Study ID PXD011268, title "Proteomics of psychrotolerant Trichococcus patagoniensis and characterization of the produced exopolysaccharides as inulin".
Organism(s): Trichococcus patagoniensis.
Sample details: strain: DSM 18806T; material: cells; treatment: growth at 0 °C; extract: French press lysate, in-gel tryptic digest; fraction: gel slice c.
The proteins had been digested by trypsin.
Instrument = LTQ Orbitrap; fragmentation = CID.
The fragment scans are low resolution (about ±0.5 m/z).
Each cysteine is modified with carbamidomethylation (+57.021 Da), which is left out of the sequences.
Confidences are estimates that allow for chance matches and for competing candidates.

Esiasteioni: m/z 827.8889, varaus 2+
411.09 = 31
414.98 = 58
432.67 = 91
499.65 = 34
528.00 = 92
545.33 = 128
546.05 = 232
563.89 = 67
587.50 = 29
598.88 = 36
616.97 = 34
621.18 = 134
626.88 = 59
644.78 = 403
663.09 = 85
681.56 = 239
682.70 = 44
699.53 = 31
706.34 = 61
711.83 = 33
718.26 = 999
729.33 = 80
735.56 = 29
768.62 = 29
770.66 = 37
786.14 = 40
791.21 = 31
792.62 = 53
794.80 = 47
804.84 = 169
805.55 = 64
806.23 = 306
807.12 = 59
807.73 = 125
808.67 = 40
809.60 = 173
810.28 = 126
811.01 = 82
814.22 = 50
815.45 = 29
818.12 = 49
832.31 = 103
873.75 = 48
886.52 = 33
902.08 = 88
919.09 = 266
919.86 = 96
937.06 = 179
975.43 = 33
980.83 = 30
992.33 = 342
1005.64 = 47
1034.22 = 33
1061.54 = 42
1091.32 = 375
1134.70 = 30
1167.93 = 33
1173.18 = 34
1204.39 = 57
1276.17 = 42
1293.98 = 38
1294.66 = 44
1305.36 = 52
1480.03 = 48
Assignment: EYGTIVCNPPYGER
Estimated probability: 0.99
Modified residues: only the fixed ones
Error: +10.6 ppm
Matched intensity: 40%
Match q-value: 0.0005
Order not shown by the fragments: E1-Y2, G3-T4, P10-R14
Peaks accounted for:
- 718.26: y6
- 1091.32: y9
- 992.33: y8
- 681.56: y12++
- 546.05: b5-H2O or y9++
- 621.18: y5
- 832.31: y7
- 663.09: b6
- 1204.39: y10
- 814.22: y7-H2O
- 1034.22: b9